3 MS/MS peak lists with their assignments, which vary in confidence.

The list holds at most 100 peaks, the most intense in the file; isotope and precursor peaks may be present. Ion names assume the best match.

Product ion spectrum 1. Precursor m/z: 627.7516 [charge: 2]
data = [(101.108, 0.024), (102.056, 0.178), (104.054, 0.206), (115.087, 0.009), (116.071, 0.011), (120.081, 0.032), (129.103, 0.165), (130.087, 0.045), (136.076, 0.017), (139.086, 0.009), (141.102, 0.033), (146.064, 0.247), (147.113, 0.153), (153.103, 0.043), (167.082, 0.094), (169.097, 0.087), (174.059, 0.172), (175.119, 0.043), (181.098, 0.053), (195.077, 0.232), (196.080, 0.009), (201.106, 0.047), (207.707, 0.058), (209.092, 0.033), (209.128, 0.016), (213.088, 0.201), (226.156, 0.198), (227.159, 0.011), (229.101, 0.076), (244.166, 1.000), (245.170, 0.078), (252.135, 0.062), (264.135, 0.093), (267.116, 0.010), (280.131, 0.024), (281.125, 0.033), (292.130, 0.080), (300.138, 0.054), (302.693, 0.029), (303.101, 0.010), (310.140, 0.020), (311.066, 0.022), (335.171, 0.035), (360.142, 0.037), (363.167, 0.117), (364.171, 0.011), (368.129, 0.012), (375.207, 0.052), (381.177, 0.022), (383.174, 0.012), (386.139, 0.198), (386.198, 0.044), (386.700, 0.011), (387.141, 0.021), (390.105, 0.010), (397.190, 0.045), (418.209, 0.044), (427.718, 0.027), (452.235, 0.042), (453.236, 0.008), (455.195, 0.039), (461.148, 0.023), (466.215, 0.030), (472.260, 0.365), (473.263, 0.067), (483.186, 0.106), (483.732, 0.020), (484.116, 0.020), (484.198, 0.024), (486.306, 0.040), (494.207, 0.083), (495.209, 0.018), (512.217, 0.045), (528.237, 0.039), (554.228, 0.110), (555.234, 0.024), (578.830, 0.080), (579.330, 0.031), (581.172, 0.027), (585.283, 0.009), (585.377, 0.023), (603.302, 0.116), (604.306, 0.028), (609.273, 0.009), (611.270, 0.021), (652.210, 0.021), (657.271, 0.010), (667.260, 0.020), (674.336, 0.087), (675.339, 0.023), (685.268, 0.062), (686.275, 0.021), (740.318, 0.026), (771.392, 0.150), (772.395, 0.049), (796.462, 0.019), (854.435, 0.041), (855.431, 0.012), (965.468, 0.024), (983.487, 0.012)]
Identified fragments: 147.113 y1, 244.166 y2, 375.207 y3, 472.260 y4, 603.302 y5, 674.336 y6, 771.392 y7, 386.198 y7++, 174.059 b1, 303.101 b2, 484.116 b3, 581.172 b4, 652.210 b5, 129.103 y1-H2O, 130.087 y1-NH3, 226.156 y2-H2O, 854.435 y8-H3PO4, 427.718 y8-H3PO4++, 386.139 b3-H3PO4, 554.228 b5-H3PO4, 685.268 b6-H3PO4, 146.064 a1, 141.102 int PA-CO, 169.097 int PA, 201.106 int MP-CO, 229.101 int MP, 300.138 int PAM, 311.066 int ET[+79.9663], 360.142 int MPM, 397.190 int PAMP, 101.108 immonium K, 102.056 immonium E, 104.054 immonium M, 227.159 y2-H2O M+1, 245.170 y2 M+1, 386.700 y7++ M+1, 387.141 b3-H3PO4 M+1, 473.263 y4 M+1, 555.234 b5-H3PO4 M+1, 604.306 y5 M+1, 675.339 y6 M+1, 686.275 b6-H3PO4 M+1, 772.395 y7 M+1, 855.431 y8-H3PO4 M+1
Best match: [+42.0106]-MET[+79.9663]PAMPMPK (confidence 99%)
Modifications: acetylation on the N-terminus and phosphorylation on T3 | Formula: C50H84N11O18PS3 | Share of listed intensity explained: 66%

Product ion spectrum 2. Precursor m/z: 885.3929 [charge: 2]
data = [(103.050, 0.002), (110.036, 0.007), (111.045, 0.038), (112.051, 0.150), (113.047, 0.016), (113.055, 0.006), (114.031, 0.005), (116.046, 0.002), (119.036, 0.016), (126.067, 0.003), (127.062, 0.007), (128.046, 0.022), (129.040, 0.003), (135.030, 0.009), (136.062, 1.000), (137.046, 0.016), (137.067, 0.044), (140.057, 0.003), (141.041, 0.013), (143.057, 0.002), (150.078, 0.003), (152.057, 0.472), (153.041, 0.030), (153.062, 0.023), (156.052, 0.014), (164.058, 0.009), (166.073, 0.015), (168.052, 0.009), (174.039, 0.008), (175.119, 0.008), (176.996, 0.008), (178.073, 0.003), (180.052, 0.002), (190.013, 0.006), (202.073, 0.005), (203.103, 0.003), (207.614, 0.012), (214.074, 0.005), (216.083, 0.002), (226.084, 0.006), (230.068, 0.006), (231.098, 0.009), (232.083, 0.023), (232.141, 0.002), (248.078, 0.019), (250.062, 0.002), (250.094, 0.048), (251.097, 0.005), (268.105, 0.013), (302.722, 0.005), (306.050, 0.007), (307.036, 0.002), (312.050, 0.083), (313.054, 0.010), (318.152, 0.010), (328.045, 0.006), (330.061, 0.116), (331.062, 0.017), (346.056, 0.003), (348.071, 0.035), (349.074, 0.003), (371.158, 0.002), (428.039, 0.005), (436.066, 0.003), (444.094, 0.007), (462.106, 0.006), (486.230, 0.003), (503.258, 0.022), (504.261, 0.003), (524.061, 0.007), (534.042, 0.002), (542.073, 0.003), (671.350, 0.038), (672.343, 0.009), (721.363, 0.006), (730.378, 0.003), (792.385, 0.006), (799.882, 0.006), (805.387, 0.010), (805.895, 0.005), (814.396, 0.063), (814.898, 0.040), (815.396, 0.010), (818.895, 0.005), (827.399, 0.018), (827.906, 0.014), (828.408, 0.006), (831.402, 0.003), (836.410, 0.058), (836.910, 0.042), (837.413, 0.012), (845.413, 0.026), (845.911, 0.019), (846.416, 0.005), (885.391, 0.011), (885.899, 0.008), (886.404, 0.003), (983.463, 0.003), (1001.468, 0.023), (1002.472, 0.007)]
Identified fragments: 175.119 y1, 232.141 y2, 503.258 y5, 671.350 y7, 231.098 b2, 831.402 b9, 486.230 y5-NH3, 721.363 y16-H3PO4++, 371.158 b4-H2O, 1001.468 b11-H3PO4, 203.103 a2, 836.410 prec-H3PO4++, 885.391 prec++, 504.261 y5 M+1, 836.910 prec-H3PO4++ M+1, 837.413 prec-H3PO4++ M+2, 885.899 prec++ M+1, 886.404 prec++ M+2, 1002.472 b11-H3PO4 M+1
Best match: TESAAASGRTS[+79.9663]PAPSSGR (confidence 30%); T[+79.9663]ESAAASGRTSPAPSSGR (confidence 10%); TESAAAS[+79.9663]GRTSPAPSSGR (confidence 5%); TES[+79.9663]AAASGRTSPAPSSGR (confidence 5%); another sequence or form (confidence 50%)
The peaks do not settle the modification site.

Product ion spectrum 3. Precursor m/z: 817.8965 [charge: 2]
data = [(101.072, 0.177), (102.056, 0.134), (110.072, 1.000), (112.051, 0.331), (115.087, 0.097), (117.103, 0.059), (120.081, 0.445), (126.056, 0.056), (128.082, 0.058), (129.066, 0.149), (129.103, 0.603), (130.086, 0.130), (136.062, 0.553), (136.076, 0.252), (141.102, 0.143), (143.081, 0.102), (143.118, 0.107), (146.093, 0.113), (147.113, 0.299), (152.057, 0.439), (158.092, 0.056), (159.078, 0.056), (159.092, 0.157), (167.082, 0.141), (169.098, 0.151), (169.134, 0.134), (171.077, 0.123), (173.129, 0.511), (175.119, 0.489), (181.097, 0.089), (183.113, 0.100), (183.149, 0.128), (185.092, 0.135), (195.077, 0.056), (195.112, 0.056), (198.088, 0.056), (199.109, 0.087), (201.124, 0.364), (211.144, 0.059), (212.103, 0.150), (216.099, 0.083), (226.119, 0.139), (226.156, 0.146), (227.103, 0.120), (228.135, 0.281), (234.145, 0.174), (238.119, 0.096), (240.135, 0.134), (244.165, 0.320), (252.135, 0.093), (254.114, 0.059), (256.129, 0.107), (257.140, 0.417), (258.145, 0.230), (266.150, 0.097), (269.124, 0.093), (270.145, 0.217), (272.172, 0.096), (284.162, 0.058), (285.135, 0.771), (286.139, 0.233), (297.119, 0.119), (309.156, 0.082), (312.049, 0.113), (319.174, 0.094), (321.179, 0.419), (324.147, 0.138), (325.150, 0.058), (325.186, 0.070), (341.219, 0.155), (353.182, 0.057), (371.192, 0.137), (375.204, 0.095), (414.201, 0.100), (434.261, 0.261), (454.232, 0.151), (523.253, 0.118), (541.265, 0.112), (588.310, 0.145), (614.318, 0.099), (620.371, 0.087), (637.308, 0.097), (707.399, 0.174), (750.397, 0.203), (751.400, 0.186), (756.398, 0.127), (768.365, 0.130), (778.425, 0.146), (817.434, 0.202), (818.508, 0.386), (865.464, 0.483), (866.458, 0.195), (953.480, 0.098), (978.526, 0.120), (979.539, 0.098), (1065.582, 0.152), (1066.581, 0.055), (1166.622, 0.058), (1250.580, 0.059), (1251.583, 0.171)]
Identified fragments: 147.113 y1, 234.145 y2, 321.179 y3, 434.261 y4, 707.399 y7, 778.425 y8, 865.464 y9, 1065.582 y11, 1166.622 y12, 201.124 b2, 129.103 y1-H2O, 130.086 y1-NH3, 183.113 b2-H2O, 270.145 b3-H3PO4, 371.192 b4-H3PO4, 173.129 a2, 1066.581 y11 M+1
Best match: SLS[+79.9663]TTSISASSVISSK (confidence 75%); SLST[+79.9663]TSISASSVISSK (confidence 15%)
The peaks do not settle the modification site.

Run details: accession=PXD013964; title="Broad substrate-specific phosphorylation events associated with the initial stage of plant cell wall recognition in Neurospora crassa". Sampled organism(s): Neurospora crassa. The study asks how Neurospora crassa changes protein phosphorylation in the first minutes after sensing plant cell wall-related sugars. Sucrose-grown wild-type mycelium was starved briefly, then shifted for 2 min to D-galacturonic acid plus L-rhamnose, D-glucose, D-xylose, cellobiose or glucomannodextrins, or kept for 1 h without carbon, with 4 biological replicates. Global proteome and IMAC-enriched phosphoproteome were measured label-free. The peptides come from proteins digested with trypsin. Spectrometer: Q Exactive.